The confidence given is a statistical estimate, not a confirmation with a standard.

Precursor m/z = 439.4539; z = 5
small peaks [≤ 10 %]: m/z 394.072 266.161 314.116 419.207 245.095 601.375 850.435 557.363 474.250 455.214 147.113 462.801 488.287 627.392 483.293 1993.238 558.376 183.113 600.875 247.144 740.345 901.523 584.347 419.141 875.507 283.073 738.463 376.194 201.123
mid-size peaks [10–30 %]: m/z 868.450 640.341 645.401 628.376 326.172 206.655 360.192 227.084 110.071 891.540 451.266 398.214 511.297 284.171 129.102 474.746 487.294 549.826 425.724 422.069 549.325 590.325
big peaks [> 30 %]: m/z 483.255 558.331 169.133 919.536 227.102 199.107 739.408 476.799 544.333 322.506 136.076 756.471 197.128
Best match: LRGISTKPVYIPEVELNHK
Conf.: almost certain
Alternative assignments: none close
Chemical formula: C100H165N27O28
Theoretical neutral mass: 2192.2317 Da
Error: +0.6 ppm
Share of listed intensity explained: 72%
Bond coverage: 12 of 18
Protein: E3 ubiquitin/ISG15 ligase TRIM25 (TRIM25, Q14258)
Residues: 314-332
Protein's organism: Homo sapiens
Order not shown by the fragments: L1-T6, P8-V9
Annotation: y1+ (147.113) | y2+ (284.171) | y3+ (398.214) | y4+ (511.297) | y5+ (640.341) | y6+ (739.408) | y6+++ (247.144) | y7+ (868.450) | y8++ (483.255) | y8+++ (322.506) | b6+ (628.376) | b7+ (756.471) | b9++ (476.799) | b10++ (558.331) | y1-H2O+ (129.102) | y2-H2O+ (266.161) | y7-H2O+ (850.435) | y7-H2O++ (425.724) | y8-H2O++ (474.250) | y8-NH3++ (474.746) | b7-H2O+ (738.463) | b10-H2O++ (549.325) | int PV-CO (169.133) | int IS-H2O (183.113) | int PV (197.128) | int PE-CO (199.107) | int IS (201.123) | int PE (227.102) | int PEV (326.172) | int PVY (360.192) | int PEVE (455.214) | int KPVY (488.287) | immonium H (110.071) | immonium Y (136.076) | b10-H2O++ M+1 (549.826)

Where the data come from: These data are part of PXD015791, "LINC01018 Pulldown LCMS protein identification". Origin (species): Homo sapiens. Recorded for this sample: strain: humanized TK-NOG mouse; material: liver tissue lysate; treatment: LINC01018 RNA pull-down; extract: biotin-RNA pull-down eluate. Protein cleavage by trypsin. Instrument and fragmentation method: Orbitrap Fusion Lumos, HCD.